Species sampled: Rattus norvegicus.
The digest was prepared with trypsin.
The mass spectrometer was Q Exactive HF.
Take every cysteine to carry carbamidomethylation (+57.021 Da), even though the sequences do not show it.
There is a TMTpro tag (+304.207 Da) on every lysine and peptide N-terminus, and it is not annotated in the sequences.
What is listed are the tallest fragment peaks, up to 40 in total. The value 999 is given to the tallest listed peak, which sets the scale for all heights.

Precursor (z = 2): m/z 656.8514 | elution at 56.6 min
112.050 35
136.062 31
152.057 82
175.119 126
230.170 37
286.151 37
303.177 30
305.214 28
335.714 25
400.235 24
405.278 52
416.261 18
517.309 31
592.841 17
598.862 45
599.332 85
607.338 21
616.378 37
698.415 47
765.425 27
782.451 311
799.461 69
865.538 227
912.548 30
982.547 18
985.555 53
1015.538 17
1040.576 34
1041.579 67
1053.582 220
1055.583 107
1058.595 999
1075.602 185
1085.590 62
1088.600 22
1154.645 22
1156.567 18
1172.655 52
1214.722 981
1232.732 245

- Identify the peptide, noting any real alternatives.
  QPS[+79.9663]VTLQR (prob. 99%)

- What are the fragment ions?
  y1: 175.119
y2: 303.177
y3: 416.261
y4: 517.309
y5: 616.378
y2-NH3: 286.151
y7-H3PO4: 782.451
b4-H3PO4: 698.415
b5-H3PO4: 799.461
b6-H3PO4: 912.548
a1: 405.278
tag ion: 305.214

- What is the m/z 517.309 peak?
  For m/z 517.309, the assignment is y4: the last 4 residues (TLQR), charge 1+.

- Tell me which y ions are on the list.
  y1, y2, y3, y4 and y5.